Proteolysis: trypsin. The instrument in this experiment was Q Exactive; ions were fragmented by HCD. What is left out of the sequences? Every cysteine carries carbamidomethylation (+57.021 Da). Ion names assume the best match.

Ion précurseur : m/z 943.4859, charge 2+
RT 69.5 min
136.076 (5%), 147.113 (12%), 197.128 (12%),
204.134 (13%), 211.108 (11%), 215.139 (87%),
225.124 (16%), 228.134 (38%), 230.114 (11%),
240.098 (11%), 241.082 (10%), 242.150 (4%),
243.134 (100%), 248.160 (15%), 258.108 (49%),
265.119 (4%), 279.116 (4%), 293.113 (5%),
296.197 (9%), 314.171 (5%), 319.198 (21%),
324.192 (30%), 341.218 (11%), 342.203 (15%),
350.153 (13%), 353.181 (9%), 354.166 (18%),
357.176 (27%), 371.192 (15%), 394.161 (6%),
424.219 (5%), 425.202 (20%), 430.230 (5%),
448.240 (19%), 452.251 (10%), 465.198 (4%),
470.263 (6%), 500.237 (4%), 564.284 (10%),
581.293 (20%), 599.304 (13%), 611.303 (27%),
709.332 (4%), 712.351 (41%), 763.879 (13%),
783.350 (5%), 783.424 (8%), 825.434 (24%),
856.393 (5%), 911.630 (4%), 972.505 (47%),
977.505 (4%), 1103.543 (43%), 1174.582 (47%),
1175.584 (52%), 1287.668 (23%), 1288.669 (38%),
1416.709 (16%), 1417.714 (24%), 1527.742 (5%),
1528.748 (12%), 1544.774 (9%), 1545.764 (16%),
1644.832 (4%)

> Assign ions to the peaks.
y1 = 147.11 | y2 = 248.16 | y3 = 319.20 | y4 = 448.24 | y5 = 611.30 | y6 = 712.35 | y7 = 825.43 | y8 = 972.51 | y9 = 1103.54 | y10 = 1174.58 | y11 = 1287.67 | y12 = 1416.71 | y13 = 1544.77 | b2 = 243.13 | b3 = 342.20 | b4 = 470.26 | b5 = 599.30 | b7 = 783.42 | y4-H2O = 430.23 | y13-NH3 = 1527.74 | y13-H2O++ = 763.88 | b2-H2O = 225.12 | b3-H2O = 324.19 | b4-H2O = 452.25 | b5-H2O = 581.29 | a2 = 215.14 | int. VQ = 228.13 | int. QE-CO = 230.11 | int. QE-H2O = 240.10 | int. QE = 258.11 | int. TY = 265.12 | int. MF = 279.12 | int. YE = 293.11 | int. ELA = 314.17 | int. LVQ = 341.22 | int. AMF = 350.15 | int. QEL-H2O = 353.18 | int. VQE = 357.18 | int. QEL = 371.19 | int. TYE = 394.16 | int. TYEA = 465.20 | imm(Y) = 136.08 | y10 isotope = 1175.58 | y12 isotope = 1417.71

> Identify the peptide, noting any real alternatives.
ELVQELAMFLTYEATK
Estimated probability: 99%

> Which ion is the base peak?
m/z 243.134 is due to b2, that is, the first 2 residues (EL), charge 1+.

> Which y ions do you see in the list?
y1, y2, y3, y4, y5, y6, y7, y8, y9, y10, y11, y12 and y13.